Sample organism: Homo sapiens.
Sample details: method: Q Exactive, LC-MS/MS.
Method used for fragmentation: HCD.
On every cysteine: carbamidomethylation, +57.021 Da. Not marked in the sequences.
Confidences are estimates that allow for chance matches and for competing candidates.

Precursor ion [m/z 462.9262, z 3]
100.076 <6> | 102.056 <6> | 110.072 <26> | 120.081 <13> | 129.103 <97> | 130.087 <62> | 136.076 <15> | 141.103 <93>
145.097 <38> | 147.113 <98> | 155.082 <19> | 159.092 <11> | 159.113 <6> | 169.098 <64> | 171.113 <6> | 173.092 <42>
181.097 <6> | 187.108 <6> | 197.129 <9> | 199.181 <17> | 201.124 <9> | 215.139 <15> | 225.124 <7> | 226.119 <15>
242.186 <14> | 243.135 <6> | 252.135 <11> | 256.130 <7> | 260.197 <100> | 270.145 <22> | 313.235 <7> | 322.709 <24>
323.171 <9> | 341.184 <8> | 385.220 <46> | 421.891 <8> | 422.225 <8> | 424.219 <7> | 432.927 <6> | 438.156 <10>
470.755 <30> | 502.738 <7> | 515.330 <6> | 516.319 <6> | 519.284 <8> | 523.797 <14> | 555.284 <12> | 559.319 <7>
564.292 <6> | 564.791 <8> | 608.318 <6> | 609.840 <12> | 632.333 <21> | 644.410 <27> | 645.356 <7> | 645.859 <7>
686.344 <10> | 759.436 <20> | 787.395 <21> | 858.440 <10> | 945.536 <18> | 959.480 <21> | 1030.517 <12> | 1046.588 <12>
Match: PATATSVDLRDIK
Estimated confidence: 99%
Modified residues: none; Elemental formula: C59H103N17O21; Calculated monoisotopic mass: 1385.7514 Da; Intensity explained: 71%; From protein: T-complex protein 1 subunit delta (CCT4, P50991); Position in protein: 197-209; Species: Homo sapiens; Observed mass: 1385.757 Da
Assignments:
147.113,y1
260.197,y2
644.410,y5
322.709,y5²⁺
759.436,y6
945.536,y8
1046.588,y9
523.797,y9²⁺
559.319,y10²⁺
609.840,y11²⁺
645.356,y12²⁺
169.098,b2
270.145,b3
341.184,b4
564.292,b11²⁺
129.103,y1-H2O
130.087,y1-NH3
242.186,y2-H2O
252.135,b3-H2O
323.171,b4-H2O
424.219,b5-H2O
555.284,b11-H2O²⁺
141.103,a2
145.097,internal AT-CO
155.082,internal AT-H2O
159.113,internal SV-CO
173.092,internal AT
187.108,internal SV
385.220,internal DLR
564.791,b11²⁺ iso1
645.859,y12²⁺ iso1